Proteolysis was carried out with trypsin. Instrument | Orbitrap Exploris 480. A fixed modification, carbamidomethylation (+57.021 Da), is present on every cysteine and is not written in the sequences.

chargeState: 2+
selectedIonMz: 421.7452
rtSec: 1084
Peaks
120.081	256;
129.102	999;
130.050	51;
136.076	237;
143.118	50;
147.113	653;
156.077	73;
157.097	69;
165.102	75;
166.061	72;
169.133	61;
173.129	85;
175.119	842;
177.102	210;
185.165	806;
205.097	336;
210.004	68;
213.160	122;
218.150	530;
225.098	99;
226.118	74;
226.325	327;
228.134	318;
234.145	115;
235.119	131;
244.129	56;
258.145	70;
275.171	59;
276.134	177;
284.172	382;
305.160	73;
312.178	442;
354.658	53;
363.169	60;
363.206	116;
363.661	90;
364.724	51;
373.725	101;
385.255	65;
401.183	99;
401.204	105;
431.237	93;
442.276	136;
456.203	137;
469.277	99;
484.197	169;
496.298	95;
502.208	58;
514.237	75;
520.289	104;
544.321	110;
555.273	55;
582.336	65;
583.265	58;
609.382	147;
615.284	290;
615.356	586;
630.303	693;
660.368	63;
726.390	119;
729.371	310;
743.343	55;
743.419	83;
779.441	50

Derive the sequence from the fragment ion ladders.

With m/z 421.7452 and charge 2+, the precursor has a neutral mass of 841.476 Da.

For the y series, read from the C-terminus and start from water plus a proton (19.018):
y1 175.119: +156.101 = R
y3 431.237: +256.118 = perhaps Q + Q
y4 544.321: +113.084 = L/I
y5 615.356: +71.035 = A
y6 743.419: +128.063 = Q
The last y ion falls 99.06 short of MH+, which corresponds to V

From these steps alone: VQAL<256.118>R. Any L could be I.

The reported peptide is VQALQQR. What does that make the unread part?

- QQ: calculated 256.117, observed 256.118
Its calculated mass is 841.477 Da, and the precursor gives 841.476.

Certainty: firm
Fragment assignments:
175.119	y(1)
228.134	b(2)
431.237	y(3)
544.321	y(4)
615.356	y(5)
726.390	y(6)-NH3
743.419	y(6)